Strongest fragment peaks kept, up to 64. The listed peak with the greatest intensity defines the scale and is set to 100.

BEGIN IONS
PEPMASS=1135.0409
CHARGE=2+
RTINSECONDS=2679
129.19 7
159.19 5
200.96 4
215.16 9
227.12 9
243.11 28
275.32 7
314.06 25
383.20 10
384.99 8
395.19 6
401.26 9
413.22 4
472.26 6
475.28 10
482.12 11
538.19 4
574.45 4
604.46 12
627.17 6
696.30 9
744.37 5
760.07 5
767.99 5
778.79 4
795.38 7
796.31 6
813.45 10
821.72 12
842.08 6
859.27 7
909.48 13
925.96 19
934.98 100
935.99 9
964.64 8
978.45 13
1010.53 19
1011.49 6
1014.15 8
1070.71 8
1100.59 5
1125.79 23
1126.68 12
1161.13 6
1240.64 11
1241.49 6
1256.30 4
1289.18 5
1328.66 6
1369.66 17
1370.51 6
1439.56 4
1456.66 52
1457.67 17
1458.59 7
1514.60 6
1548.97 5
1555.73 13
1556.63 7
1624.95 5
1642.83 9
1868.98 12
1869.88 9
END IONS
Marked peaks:
275.32 y2 +KK
475.28 y4 +SL
604.46 y5 +E
909.48 y8 +GTF
1010.53 y9 +T
1240.64 y11 +DD
1369.66 y12 +E
1456.66 y13 +S
1555.73 y14 +V
1642.83 y15 +S
821.72 y15++
1868.98 y17 +PE
934.98 y17++
978.45 y18++ +S
1014.15 y19++ +A
243.11 b2 +LE
314.06 b3 +A
401.26 b4 +S
627.17 b6 +PE
813.45 b8 +SV
129.19 y1-H2O
925.96 y17-H2O++
383.20 b4-H2O
696.30 b7-H2O
795.38 b8-H2O
215.16 a2
1370.51 y12 13C
1457.67 y13 13C
1556.63 y14 13C
1869.88 y17 13C
Proposed sequence: LEASPESVSEDDTGTFESLKK - firm, 99%
Mass error: +1.2 ppm
Bond coverage: 13 of 20
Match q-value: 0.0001
Protein: Biotin--protein ligase (hlcs.L, A0A1L8HCG6)
Position in protein: 463-483

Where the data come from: The sample was sourced from Xenopus laevis. Sample conditions: material: egg extract; extract: biotinylated H3.3 N-terminal tail peptide pull-down, streptavidin beads. Proteolytic enzyme: trypsin. For these measurements the instrument was Orbitrap Fusion and fragmentation was done by HCD. MS2 resolution: low (0.5 m/z tolerance).